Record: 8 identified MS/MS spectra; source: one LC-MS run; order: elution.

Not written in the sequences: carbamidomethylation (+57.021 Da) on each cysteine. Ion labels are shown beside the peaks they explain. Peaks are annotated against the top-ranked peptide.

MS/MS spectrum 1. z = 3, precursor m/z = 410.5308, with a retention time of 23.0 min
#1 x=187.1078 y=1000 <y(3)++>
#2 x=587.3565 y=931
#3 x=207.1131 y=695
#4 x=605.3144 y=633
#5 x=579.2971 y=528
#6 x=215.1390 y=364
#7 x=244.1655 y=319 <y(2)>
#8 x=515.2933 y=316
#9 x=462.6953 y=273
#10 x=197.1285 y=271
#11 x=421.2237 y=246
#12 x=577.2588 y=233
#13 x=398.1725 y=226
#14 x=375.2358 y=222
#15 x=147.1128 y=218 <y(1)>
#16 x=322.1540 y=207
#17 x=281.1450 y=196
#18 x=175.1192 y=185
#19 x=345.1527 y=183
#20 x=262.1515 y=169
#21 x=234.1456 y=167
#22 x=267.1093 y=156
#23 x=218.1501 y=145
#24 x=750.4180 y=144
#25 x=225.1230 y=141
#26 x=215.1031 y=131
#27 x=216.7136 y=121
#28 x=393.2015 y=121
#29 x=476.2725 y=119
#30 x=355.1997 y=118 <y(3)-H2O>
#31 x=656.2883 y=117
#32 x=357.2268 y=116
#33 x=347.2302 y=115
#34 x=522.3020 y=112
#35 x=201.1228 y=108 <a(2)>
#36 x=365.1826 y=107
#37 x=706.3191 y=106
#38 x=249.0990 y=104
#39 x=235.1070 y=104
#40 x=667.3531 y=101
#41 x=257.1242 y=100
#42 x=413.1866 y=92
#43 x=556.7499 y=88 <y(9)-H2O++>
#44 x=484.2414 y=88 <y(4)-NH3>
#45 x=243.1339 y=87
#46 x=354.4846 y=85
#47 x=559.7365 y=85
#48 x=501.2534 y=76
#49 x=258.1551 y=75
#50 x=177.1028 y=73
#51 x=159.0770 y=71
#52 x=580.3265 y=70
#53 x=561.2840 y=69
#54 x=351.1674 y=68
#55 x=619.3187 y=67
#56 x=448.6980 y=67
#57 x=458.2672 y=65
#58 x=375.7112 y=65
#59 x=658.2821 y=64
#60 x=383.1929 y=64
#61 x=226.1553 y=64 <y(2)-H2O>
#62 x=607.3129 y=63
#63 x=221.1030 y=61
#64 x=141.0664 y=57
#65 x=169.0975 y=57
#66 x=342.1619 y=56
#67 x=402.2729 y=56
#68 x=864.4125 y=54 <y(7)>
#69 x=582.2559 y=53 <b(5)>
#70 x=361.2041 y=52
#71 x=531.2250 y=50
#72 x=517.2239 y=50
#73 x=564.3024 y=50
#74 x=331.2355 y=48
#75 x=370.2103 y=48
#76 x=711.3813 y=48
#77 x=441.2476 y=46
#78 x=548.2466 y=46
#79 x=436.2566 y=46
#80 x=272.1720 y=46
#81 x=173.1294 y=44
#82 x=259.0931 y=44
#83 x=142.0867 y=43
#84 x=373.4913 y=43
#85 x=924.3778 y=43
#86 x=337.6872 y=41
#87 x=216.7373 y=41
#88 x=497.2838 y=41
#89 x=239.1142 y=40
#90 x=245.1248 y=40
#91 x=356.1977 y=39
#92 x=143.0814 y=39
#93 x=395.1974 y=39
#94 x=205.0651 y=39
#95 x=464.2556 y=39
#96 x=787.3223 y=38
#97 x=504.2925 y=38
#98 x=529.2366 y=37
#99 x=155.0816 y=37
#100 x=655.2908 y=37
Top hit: VEHESFQEPK (strong)
Explained intensity: 16%
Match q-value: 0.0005
Source protein: Nectin cell adhesion molecule 2 (NECTIN2, A0A3Q1MRJ9)
Protein positions: 243-252
Neutral mass: 1228.571 Da

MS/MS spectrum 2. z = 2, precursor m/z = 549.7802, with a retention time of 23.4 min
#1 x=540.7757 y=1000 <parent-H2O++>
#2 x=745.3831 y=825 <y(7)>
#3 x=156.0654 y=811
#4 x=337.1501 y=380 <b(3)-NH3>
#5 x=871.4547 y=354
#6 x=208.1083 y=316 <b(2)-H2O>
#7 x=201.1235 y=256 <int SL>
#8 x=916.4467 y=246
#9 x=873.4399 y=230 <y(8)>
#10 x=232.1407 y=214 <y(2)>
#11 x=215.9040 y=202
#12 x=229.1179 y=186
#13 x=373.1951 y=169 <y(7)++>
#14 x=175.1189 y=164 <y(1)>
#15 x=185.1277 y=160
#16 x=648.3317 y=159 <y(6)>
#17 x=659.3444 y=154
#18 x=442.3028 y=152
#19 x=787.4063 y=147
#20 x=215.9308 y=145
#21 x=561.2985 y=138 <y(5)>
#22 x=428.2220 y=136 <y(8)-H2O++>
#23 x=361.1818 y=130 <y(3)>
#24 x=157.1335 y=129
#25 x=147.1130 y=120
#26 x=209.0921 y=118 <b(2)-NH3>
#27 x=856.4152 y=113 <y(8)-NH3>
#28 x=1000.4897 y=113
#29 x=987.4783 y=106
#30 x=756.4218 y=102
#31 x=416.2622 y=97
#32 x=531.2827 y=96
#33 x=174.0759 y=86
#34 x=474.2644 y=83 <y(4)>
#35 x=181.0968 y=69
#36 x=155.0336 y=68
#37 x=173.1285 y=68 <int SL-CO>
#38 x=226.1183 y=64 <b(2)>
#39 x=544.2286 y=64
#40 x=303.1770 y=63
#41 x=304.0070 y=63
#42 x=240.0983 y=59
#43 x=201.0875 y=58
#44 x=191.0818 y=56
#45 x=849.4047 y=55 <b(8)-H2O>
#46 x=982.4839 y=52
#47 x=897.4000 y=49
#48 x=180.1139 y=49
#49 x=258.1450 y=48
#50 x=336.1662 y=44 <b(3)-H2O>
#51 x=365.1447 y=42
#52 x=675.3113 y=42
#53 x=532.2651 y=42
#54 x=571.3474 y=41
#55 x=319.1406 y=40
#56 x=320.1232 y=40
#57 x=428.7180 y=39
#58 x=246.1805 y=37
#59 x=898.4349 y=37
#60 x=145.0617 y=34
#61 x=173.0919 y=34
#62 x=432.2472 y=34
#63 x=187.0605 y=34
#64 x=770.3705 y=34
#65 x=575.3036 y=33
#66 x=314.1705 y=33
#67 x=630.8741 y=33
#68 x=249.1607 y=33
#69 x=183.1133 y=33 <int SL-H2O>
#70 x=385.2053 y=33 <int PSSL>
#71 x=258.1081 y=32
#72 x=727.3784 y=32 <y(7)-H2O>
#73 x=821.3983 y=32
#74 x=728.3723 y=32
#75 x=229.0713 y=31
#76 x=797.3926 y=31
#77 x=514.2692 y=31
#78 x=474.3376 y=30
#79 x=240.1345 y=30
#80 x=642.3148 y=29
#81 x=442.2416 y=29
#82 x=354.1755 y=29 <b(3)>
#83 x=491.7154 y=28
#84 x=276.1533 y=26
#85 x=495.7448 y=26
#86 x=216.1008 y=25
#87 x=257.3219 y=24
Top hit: QPQPSSLEGR (very strong)
Explained intensity: 48%
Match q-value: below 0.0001
Source protein: Methionine--tRNA ligase, cytoplasmic (MARS1, Q2T9L8)
Protein positions: 205-214
Neutral mass: 1097.546 Da

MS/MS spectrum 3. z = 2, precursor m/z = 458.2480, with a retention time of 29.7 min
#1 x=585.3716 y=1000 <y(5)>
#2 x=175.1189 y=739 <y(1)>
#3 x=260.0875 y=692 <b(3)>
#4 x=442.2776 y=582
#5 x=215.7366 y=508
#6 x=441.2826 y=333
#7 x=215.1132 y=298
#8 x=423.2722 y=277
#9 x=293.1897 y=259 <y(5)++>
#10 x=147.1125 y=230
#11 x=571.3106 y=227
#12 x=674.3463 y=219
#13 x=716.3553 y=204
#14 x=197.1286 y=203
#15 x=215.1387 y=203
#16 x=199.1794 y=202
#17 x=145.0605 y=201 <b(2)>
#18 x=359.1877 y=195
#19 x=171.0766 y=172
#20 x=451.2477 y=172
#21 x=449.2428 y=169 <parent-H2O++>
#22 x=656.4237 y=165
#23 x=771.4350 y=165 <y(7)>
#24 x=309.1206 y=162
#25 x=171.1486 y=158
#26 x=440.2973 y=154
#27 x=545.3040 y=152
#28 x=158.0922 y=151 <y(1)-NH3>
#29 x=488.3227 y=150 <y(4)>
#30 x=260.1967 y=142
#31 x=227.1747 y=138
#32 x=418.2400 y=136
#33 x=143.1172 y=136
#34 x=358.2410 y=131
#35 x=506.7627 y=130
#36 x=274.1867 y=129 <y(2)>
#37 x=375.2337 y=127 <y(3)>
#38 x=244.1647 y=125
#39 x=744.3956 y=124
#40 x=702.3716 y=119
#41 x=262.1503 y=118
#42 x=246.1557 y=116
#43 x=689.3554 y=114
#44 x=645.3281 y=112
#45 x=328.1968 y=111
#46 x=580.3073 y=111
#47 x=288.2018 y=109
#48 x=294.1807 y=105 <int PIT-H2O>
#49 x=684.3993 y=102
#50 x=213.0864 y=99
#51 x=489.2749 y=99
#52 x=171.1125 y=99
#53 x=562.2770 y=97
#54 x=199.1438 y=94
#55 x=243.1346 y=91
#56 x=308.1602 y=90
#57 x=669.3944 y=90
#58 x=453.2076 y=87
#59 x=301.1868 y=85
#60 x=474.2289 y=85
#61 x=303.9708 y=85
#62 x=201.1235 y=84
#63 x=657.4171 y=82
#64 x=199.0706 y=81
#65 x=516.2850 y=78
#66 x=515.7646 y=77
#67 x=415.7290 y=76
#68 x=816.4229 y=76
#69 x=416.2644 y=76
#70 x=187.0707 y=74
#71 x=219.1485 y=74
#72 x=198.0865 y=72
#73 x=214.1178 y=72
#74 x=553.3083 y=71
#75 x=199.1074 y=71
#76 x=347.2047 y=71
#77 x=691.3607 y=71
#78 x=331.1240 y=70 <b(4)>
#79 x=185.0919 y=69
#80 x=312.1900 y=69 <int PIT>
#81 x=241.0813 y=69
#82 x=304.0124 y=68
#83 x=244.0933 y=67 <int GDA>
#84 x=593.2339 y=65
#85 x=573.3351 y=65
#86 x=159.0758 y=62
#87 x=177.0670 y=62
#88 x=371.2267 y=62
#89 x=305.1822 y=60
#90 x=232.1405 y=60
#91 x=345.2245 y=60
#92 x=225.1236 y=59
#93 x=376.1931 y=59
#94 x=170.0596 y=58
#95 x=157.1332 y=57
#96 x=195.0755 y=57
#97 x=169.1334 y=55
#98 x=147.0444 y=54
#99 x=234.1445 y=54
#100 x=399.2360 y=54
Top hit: SGDAPITVR (very strong)
Explained intensity: 28%
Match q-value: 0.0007
Source protein: Sideroflexin-3 (SFXN3, A6QP55)
Protein positions: 136-144
Neutral mass: 914.481 Da

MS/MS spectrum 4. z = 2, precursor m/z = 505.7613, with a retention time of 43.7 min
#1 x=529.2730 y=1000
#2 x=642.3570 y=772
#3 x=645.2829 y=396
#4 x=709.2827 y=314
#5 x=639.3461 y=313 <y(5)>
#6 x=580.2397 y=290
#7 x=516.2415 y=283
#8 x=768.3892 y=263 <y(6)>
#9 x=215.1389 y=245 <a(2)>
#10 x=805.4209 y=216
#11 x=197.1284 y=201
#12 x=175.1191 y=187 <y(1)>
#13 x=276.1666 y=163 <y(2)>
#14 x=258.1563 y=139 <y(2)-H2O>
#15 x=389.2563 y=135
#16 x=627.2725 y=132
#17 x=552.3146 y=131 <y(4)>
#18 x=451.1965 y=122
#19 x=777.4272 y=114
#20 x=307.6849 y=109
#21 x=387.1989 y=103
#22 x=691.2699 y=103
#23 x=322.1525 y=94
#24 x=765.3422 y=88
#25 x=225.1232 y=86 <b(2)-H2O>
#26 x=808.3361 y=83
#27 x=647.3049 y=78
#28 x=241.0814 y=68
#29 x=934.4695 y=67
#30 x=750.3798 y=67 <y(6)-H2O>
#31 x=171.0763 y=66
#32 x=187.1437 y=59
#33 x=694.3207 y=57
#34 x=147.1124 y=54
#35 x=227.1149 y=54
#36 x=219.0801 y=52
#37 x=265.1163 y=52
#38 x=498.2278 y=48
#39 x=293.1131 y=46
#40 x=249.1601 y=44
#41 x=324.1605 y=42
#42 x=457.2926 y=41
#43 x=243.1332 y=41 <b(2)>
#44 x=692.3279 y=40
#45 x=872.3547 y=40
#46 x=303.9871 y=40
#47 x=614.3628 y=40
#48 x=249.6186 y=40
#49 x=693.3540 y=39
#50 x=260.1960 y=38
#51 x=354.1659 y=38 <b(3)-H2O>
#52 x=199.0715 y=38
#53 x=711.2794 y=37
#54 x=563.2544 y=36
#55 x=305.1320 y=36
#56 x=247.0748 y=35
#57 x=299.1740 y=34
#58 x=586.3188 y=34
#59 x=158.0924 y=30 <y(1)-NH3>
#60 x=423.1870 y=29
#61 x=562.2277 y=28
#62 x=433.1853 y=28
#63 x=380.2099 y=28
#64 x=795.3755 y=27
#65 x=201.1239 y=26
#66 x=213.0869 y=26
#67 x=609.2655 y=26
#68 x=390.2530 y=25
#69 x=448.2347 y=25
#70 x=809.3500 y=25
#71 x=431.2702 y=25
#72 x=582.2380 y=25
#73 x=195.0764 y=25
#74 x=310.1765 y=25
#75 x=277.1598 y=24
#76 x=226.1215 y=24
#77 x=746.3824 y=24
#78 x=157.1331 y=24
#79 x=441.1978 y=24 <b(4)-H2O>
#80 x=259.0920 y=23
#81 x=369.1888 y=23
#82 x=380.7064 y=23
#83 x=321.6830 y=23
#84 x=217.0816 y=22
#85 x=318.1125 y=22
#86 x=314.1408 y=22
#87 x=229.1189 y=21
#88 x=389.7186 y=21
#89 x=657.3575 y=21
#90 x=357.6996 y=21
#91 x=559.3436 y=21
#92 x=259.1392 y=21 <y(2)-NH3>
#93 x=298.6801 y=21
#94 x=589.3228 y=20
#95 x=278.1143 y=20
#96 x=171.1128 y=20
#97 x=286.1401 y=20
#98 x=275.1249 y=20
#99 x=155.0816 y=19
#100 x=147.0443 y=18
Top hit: ELESYITR (very strong)
Explained intensity: 20%
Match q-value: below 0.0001
Source protein: Nesprin-2 (SYNE2, F1MF78)
Protein positions: 860-867
Neutral mass: 1009.508 Da
Probable second peptide in the scan: SRLGDLYEEEM(+15.99)R/3 at m/z 505.24, with 322.1525 y(2) | 451.1965 y(3) | 529.2730 b(5) | 580.2397 y(4) | 642.3570 b(6) | 709.2827 y(5) | 805.4209 b(7) | 934.4695 b(8)

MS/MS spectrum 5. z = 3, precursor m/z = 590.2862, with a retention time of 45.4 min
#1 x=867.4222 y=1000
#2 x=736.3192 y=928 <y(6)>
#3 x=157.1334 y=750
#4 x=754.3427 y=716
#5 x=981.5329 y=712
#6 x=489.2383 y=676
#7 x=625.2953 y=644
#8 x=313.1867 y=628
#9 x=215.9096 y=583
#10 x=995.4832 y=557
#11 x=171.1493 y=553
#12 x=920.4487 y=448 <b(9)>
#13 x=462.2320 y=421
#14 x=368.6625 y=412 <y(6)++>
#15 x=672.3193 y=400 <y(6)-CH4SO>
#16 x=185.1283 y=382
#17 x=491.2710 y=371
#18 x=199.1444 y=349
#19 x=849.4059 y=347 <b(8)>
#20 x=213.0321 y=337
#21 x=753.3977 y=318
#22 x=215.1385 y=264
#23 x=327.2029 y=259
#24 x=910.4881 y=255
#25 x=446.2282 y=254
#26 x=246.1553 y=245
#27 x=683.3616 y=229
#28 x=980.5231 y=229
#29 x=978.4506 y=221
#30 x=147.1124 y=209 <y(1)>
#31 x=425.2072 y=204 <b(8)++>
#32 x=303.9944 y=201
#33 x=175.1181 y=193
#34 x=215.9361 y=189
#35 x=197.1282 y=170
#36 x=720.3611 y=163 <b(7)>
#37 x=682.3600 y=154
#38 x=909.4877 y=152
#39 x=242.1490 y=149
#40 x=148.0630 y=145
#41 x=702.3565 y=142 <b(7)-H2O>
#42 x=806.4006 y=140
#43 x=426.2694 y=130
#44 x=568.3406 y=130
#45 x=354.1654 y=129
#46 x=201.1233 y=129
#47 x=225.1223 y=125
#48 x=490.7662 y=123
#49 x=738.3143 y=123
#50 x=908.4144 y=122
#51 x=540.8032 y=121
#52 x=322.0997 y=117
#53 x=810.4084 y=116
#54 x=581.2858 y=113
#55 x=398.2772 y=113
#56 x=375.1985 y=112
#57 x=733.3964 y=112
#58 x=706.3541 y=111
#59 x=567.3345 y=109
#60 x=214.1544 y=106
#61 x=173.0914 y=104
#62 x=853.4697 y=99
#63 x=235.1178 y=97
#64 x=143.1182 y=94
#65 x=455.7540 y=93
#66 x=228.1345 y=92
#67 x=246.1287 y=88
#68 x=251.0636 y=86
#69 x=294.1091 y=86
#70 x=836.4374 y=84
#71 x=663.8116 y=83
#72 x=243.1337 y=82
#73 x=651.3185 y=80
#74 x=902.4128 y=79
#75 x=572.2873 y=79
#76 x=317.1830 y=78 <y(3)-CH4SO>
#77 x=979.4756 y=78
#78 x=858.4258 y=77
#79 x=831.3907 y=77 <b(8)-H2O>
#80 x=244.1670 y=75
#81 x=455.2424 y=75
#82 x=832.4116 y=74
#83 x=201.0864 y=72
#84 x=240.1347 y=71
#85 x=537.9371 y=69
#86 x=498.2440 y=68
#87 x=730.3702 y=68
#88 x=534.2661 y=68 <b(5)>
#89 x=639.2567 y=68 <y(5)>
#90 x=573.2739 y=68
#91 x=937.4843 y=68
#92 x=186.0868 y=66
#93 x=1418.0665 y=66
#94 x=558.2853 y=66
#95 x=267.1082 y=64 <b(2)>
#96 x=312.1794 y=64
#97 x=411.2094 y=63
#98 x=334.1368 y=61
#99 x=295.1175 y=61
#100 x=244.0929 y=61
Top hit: EHPAVSVEALPEESM(+15.99)K (very strong)
Explained intensity: 17%
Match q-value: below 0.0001
Neutral mass: 1767.837 Da

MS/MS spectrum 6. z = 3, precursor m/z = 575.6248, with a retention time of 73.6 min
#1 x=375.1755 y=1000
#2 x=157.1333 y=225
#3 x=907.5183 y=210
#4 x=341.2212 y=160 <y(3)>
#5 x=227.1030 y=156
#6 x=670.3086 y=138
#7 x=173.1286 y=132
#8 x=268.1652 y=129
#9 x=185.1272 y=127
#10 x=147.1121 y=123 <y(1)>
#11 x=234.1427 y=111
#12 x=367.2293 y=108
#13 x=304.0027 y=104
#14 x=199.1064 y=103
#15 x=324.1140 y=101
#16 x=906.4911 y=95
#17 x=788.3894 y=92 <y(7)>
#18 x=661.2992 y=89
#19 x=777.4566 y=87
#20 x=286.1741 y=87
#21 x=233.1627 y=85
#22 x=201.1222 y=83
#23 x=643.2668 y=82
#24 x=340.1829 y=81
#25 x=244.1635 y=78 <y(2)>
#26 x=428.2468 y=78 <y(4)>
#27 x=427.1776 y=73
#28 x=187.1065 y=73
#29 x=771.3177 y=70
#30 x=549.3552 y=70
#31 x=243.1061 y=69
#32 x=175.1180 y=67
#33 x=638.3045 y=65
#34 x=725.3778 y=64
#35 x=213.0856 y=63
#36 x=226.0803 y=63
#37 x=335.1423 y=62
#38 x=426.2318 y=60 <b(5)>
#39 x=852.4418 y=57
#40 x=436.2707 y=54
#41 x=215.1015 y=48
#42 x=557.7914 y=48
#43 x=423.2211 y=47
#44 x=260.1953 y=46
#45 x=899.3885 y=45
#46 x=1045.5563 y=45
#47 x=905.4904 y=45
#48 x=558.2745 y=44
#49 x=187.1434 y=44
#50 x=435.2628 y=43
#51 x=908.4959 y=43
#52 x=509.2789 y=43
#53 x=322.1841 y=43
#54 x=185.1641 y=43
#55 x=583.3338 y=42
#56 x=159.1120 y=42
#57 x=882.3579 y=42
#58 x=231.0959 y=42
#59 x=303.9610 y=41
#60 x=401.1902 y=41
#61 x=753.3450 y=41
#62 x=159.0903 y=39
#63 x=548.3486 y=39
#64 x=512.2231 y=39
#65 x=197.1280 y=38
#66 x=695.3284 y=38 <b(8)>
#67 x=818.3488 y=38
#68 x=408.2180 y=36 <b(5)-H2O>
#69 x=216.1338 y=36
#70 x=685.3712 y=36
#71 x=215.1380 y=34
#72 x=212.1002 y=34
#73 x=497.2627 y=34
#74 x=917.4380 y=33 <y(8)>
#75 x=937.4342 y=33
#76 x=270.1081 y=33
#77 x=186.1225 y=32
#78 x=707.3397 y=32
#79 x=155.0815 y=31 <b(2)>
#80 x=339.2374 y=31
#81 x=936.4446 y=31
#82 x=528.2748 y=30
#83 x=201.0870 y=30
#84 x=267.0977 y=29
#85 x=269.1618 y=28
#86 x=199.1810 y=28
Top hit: GPTGIPGDIESCLSPPK (strong); alternatively ALTVPELTQQM(+15.99)FDSK isolated at M+1 (very weak)
Explained intensity: 11%
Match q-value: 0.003
Neutral mass: 1723.853 Da

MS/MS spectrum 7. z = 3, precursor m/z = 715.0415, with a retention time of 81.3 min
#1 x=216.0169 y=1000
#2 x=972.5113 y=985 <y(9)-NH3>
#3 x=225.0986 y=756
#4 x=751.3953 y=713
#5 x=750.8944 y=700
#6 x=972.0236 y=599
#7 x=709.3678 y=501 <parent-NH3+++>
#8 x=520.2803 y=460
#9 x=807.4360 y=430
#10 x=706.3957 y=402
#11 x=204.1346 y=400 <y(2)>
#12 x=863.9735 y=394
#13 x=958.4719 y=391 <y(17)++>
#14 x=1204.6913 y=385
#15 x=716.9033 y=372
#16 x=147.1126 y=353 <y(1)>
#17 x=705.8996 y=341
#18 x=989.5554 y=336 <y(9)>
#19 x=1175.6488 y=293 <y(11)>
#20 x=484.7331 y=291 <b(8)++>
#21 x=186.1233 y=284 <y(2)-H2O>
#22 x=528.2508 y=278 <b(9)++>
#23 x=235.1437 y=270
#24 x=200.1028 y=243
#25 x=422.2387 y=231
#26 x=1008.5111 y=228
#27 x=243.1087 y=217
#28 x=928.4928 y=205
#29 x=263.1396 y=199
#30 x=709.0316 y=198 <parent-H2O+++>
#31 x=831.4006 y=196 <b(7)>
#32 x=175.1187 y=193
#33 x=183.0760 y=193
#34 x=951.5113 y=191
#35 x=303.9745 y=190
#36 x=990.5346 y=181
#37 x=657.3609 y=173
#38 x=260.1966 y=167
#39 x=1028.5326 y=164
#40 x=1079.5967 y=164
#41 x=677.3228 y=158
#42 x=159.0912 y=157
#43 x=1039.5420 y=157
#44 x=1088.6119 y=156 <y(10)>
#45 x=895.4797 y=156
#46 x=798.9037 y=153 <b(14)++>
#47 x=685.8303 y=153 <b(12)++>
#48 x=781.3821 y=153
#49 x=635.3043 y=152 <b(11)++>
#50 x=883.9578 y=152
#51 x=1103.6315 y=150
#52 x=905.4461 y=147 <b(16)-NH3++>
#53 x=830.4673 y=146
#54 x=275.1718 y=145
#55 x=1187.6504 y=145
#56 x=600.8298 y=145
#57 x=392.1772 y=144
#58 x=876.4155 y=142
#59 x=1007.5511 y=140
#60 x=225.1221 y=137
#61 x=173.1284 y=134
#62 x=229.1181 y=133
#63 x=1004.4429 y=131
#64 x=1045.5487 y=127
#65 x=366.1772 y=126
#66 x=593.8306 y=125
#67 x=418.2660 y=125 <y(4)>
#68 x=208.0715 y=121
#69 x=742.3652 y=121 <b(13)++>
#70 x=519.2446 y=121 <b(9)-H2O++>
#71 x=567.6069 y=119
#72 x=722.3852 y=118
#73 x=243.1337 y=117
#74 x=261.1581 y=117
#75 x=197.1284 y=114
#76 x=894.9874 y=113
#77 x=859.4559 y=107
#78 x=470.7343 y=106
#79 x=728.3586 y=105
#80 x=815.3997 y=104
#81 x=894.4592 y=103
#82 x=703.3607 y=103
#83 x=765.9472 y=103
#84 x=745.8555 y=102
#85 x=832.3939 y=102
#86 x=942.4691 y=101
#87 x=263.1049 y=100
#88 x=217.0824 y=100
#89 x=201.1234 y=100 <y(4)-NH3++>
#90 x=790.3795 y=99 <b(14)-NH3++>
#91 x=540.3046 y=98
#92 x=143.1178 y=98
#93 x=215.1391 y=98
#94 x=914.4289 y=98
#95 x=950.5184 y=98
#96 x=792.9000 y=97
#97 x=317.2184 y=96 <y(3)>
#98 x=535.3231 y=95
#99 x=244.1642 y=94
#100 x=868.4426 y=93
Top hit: KVCINSEHSVDTLLETLGK (very strong)
Explained intensity: 27%
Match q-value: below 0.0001
Source protein: Copper transport protein ATOX1 (ATOX1, Q3T0E0)
Protein positions: 39-57
Neutral mass: 2142.103 Da
Probable second peptide in the scan: SHTDQLVLIFAGK/2 at m/z 714.90, with 225.0986 b(2) | 275.1718 y(3) | 422.2387 y(4) | 535.3231 y(5) | 781.3821 b(7) | 1007.5511 b(9) | 1204.6913 y(11)

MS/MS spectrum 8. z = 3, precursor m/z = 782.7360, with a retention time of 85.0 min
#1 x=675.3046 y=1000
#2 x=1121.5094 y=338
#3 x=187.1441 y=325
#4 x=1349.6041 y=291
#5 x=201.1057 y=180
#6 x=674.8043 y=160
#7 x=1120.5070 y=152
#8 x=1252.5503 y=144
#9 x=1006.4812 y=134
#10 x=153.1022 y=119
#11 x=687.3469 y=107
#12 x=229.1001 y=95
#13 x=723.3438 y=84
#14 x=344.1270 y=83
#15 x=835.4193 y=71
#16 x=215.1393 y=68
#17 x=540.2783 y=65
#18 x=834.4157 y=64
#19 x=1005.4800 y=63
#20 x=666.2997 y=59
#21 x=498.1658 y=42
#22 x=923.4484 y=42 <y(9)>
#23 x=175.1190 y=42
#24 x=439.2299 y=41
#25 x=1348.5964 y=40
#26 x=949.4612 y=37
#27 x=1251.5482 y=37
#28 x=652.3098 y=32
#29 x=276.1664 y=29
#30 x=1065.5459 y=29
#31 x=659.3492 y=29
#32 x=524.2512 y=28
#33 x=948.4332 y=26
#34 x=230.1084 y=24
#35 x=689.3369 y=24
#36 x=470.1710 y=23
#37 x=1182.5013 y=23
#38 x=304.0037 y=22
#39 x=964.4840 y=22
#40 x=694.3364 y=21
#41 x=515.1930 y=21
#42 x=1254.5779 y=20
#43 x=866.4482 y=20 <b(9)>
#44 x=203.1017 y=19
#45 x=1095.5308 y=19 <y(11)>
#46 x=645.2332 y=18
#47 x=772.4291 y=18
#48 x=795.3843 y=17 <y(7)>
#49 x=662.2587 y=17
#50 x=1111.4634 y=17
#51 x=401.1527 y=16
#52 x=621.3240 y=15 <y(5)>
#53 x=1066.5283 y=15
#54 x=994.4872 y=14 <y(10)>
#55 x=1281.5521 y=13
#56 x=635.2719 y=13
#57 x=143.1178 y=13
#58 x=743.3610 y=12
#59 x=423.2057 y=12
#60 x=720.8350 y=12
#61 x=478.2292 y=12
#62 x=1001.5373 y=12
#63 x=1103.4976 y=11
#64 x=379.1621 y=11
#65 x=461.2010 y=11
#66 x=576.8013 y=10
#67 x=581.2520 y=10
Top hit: GPLLEDGALSQAVTAGASSPEFTK (strong)
Explained intensity: 3%
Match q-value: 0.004
Neutral mass: 2345.186 Da
Probable second peptide in the scan: TIPMDGNFFTYTR/2 at m/z 781.87, with 175.1190 y(1) | 215.1393 b(2) | 276.1664 y(2) | 439.2299 y(3) | 540.2783 y(4) | 687.3469 y(5) | 834.4157 y(6) | 1005.4800 y(8) | 1120.5070 y(9) | 1251.5482 y(10) | 1348.5964 y(11)

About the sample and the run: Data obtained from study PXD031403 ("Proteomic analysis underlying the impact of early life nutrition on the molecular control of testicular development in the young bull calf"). Biological source: Bos taurus. Holstein bull calves were fed a high or moderate plane of nutrition for the first 12 weeks of life. Testes parenchyma proteomes were compared to see how early life nutrition affects testicular development. The sample: material: testes parenchyma. Protein cleavage by trypsin. Measured on Q Exactive (HCD).